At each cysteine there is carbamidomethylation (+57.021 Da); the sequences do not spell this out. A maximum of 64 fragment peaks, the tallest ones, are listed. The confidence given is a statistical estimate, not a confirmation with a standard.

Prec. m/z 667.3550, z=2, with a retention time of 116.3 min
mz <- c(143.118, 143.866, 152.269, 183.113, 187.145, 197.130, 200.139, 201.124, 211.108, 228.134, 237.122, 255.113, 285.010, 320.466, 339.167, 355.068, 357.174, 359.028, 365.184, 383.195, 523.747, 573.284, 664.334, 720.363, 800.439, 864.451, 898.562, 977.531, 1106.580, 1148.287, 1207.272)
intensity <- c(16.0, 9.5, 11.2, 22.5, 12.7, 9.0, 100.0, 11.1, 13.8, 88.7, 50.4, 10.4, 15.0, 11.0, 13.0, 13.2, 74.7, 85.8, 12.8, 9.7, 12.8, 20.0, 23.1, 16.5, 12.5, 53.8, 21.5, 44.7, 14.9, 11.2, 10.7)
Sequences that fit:
* NLEISIDALM(+15.99)AK [fairly confident]
Mods: oxidation on M10
Formula: C57H100N14O20S
Precursor error: -0.3 ppm
Explained intensity: 54%
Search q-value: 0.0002
Protein's organism: Mus musculus
Stretches of unproven order: N1-L2, S5-I6, D7-L9, M10-K12
Fragment assignments: a2 = 200.14, b2 = 228.13, b3 = 357.17, y8 = 864.45, y9 = 977.53, y6 = 664.33, y10 = 1106.58, b2-NH3 = 211.11, b3-H2O = 339.17, y3 = 365.18, y2-NH3 = 201.12

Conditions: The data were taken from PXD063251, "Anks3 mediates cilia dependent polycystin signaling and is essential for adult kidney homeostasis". Biological source: Mus musculus. The sample: strain: Pkd1 flox/flox; Pax8rtTA; TetOCre; material: primary kidney cell culture; extract: anti-Anks3 immunoprecipitate, 75 kDa gel band. Digestion of the proteins employed trypsin. What were the spectra measured on? Q Exactive Plus.